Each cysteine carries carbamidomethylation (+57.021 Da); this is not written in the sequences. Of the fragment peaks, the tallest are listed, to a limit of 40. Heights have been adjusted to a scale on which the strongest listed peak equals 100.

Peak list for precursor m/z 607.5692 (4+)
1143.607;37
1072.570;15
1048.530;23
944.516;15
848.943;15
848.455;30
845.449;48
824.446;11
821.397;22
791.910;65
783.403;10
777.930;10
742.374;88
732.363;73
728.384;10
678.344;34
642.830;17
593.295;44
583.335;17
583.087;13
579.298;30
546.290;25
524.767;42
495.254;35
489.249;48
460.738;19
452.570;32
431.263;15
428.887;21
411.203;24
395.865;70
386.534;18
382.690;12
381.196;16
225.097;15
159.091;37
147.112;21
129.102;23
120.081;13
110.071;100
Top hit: SHRPTGGAGVGAHVAQVLWDNAVK
Probability correct: 99%
Mods: none | Error: -3.7 ppm | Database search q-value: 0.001 | Neutral mass: 2426.248 Da
Ion assignments:
m/z 110.07: imm(H)
m/z 742.37: b(16)++
m/z 732.36: y(6)
m/z 395.87: b(13)+++
m/z 791.91: b(17)++
m/z 489.25: b(11)++
m/z 845.45: y(7)
m/z 593.30: b(13)++
m/z 524.77: b(12)++
m/z 1143.61: y(10)
m/z 159.09: imm(W)
m/z 495.25: b(16)+++
m/z 678.34: b(15)++
m/z 452.57: b(15)+++
m/z 579.30: b(5)
m/z 848.46: b(18)++
m/z 546.29: y(5)
m/z 411.20: b(9)++
m/z 129.10: y(1)-H2O
m/z 1048.53: b(12)
m/z 821.40: b(9)
m/z 147.11: y(1)
m/z 428.89: b(14)+++
m/z 460.74: b(10)++
m/z 642.83: b(14)++
m/z 381.20: b(3)
m/z 944.52: y(8)
m/z 1072.57: y(9)
m/z 225.10: b(2)
m/z 431.26: y(4)
m/z 382.69: b(8)++
m/z 783.40: b(17)-NH3++

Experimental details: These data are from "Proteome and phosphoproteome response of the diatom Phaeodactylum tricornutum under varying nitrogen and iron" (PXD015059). Sample conditions: organism: Phaeodactylum tricornutum; material: cells. Protease used: trypsin. The mass spectrometer was LTQ Orbitrap Velos.